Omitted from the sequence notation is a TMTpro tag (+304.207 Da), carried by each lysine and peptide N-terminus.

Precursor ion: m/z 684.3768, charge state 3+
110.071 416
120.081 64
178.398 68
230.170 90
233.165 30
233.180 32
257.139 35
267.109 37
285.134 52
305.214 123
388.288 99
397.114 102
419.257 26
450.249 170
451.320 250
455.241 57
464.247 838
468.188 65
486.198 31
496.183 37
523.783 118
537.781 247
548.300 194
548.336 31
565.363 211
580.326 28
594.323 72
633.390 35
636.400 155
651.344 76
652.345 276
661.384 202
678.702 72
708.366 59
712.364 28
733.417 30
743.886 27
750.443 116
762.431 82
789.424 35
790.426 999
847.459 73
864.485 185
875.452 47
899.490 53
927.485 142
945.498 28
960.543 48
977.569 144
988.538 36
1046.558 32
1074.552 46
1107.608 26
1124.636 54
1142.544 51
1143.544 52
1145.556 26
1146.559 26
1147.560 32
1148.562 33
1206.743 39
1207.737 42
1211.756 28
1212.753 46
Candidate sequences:
- NELEHFLNNANK - very strong
Modifications: only the fixed ones
Formula: C78[13C]14H145N21[15N]4O27
Matched intensity: 76%
Cleavages seen: 11 of 11
Protein match: Regulator of Ty1 transposition protein 105 (RTT105, P40063)
Position in protein: 184-195
Order not shown by the fragments: none
Matched peaks: 451.320 [y1+], 565.363 [y2+], 636.400 [y3+], 750.443 [y4+], 864.485 [y5+], 977.569 [y6+], 1124.636 [y7+], 419.257 [b1+], 548.300 [b2+], 661.384 [b3+], 790.426 [b4+], 927.485 [b5+], 464.247 [b5++], 1074.552 [b6+], 537.781 [b6++], 594.323 [b7++], 651.344 [b8++], 708.366 [b9++], 743.886 [b10++], 548.336 [y2-NH3+], 733.417 [y4-NH3+], 847.459 [y5-NH3+], 960.543 [y6-NH3+], 1107.608 [y7-NH3+], 455.241 [b5-H2O++], 633.390 [a3+], 762.431 [a4+], 899.490 [a5+], 1046.558 [a6+], 678.702 [precursor-NH3+++], 257.139 [int HF-CO], 267.109 [int EH], 285.134 [int HF], 110.071 [Imm-H], 120.081 [Imm-F], 305.214 [tag ion]

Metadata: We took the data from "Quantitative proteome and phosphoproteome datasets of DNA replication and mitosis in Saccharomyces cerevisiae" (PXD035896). The analysed material came from Saccharomyces cerevisiae. The sample: strain: W303; material: cells; genotype: wild type; medium: YEPD (yeast extract, peptone, glucose); method: TMT isobaric labelling. Digested with trypsin. Ion dissociation was performed by HCD.